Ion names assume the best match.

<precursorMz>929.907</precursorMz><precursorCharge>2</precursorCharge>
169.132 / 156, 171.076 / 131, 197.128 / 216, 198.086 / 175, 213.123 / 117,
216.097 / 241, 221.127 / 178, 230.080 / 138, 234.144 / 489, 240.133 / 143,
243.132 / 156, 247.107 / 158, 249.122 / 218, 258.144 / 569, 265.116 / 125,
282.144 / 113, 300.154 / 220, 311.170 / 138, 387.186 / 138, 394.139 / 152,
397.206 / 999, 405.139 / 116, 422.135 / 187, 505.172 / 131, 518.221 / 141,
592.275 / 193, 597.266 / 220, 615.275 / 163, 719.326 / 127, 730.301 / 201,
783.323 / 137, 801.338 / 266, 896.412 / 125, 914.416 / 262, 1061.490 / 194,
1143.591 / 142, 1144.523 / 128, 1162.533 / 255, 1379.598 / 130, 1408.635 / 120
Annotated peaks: 234.144 (y2) | 397.206 (y3) | 615.275 (y4) | 730.301 (y5) | 801.338 (y6) | 914.416 (y7) | 1061.490 (y8) | 1162.533 (y9) | 258.144 (b3) | 387.186 (b4) | 597.266 (y4-18) | 783.323 (y6-18) | 896.412 (y7-18) | 1144.523 (y9-18) | 1408.635 (y11-64) | 240.133 (b3-18) | 221.127 (TF-28 internal) | 243.132 (IE internal) | 249.122 (TF internal) | 282.144 (GIE-18 internal) | 300.154 (GIE internal) | 405.139 (ADW[Dioxidation] internal) | 518.221 (LADW[Dioxidation] internal)
Best candidate: SGIEYM[Oxidation]TFLADW[Dioxidation]YSK
Estimated confidence: 0.90
Lower-ranked matches: -
Modified residues: oxidation on M6 and dioxidation on W12 | Theoretical neutral mass: 1857.8131 Da | From protein: Deoxyhypusine synthase (Fjoh_2810, A5FG35) | Location: 212-226 | Species: Flavobacterium johnsoniae | Order taken from the database: S1-I3, Y5-M6, S14-K15

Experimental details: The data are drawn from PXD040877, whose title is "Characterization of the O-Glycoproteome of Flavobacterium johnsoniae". The origin of the sample is Flavobacterium johnsoniae UW101. Sample details: strain: UW101; material: soluble fraction; extract: SDS-PAGE gel bands, trypsin digest. The proteins underwent trypsin digestion. Acquisition was done on Orbitrap Fusion Lumos.